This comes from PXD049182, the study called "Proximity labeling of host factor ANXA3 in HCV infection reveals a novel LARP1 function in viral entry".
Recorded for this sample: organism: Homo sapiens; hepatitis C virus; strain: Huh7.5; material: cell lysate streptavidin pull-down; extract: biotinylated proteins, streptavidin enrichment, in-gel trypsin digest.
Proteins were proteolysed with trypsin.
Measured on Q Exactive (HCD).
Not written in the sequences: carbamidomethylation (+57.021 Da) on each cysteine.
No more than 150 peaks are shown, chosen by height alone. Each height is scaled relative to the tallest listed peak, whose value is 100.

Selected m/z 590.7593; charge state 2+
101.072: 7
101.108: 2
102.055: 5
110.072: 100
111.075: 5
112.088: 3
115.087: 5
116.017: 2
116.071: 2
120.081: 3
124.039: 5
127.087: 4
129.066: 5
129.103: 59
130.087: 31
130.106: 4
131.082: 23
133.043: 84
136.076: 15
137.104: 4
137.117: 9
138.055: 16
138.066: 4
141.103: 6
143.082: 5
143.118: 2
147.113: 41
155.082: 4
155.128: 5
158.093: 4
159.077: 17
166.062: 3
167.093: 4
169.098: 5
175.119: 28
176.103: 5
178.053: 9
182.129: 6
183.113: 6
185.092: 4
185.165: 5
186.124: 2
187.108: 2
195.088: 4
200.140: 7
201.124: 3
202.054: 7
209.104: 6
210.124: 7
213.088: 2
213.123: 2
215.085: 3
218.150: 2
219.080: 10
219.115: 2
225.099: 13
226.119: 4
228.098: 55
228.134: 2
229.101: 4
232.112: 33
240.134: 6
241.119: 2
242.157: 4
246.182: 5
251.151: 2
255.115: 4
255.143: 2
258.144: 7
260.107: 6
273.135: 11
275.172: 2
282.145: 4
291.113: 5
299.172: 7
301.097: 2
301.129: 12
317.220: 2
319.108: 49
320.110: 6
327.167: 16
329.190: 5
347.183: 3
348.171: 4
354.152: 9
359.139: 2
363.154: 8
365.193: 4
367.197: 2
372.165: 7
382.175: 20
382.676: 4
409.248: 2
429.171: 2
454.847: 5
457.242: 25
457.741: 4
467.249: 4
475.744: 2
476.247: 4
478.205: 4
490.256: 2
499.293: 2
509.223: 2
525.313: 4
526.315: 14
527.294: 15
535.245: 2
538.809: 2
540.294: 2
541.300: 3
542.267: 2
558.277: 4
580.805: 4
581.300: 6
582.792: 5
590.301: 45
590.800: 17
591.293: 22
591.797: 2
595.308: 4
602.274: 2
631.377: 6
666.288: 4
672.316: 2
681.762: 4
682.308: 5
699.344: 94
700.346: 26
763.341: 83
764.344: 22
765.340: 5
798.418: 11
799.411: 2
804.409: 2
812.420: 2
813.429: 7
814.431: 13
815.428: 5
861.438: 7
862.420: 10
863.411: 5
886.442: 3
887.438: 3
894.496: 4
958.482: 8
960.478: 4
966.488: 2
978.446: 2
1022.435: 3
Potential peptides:
1) SACVPNM[+15.9949]TER [99%]
Molecular formula: C45H77N15O18S2; Theoretical neutral mass: 1179.5012 Da; Matched intensity: 33%; Stretches of unproven order: S1-A2, N6-E9
Peak labels:
102.055 E immonium
112.088 R-NH3 immonium
131.082 a_2
133.043 C(cam) immonium
158.093 y_1-NH3
159.077 b_2
175.119 y_1
291.113 a_3
301.097 b_3-H2O
319.108 b_3
320.110 b_3 isotope
382.175 y_6++
382.676 y_6++ isotope
666.288 y_5
699.344 y_6-CH4SO
700.346 y_6-CH4SO isotope
763.341 y_6
764.344 y_6 isotope
798.418 y_7-CH4SO
1022.435 y_8